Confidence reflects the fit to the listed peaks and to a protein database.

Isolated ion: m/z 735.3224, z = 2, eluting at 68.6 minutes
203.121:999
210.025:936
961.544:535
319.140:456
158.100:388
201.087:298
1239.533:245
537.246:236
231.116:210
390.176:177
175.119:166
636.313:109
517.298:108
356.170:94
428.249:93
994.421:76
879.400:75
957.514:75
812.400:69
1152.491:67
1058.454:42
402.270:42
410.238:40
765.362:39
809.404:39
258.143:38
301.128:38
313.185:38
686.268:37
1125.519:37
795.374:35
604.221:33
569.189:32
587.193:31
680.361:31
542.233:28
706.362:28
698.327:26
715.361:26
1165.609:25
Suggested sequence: MVSGTDNEVFAHY
Confidence in the match: high, 99%
PTMs: none
Chemical formula: C64H92N16O22S
Calculated monoisotopic mass: 1468.6293 Da
Cleavages seen: 9 of 12
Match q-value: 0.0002
Protein: Apolipoprotein B-100 (LOC106571178, A0A1S3M854)
Species: Salmo salar
Observed mass: 1468.630 Da
Peptide ends: one end was not made by the enzyme
Order taken from the database: M1-V2, G4-T5, H12-Y13
Fragment ions: y2 319.140, y3 390.176, y4 537.246, y5 636.313, y6 765.362, y7 879.400, y8 994.421, y10 1152.491, y11 1239.533, b2 231.116, y2-H2O 301.128, a2 203.121, internal FAH 356.170

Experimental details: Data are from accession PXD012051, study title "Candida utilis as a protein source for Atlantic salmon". organism=Salmo salar. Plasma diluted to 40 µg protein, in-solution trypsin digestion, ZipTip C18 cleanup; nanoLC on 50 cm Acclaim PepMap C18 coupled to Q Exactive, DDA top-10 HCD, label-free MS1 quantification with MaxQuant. Conditions of this sample: material: blood plasma. Digestion of the proteins employed trypsin. The data come from Q Exactive.